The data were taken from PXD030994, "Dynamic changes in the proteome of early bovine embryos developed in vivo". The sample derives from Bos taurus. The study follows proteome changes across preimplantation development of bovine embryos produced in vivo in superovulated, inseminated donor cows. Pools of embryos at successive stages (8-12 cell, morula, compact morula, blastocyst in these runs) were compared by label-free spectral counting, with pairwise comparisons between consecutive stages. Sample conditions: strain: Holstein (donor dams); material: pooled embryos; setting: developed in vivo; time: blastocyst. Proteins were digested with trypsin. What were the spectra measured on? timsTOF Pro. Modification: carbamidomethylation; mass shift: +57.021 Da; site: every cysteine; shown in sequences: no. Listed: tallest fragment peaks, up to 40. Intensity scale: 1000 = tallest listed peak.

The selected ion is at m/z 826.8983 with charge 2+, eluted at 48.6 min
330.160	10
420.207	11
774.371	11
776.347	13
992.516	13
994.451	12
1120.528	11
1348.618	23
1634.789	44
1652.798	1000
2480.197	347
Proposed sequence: EFDRLDSSAVLDTGK 0.90
PTMs: none; Molecular formula: C70H113N19O27; Calculated monoisotopic mass: 1651.8053 Da; Mass error: -14.1 ppm; Share of listed intensity explained: 4%; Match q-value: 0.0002; Order not shown by the fragments: E1-D6, S7-V10, T13-K15
Peak annotations: {"y4": 420.207, "b6": 776.347, "b10": 1120.528, "b12": 1348.618}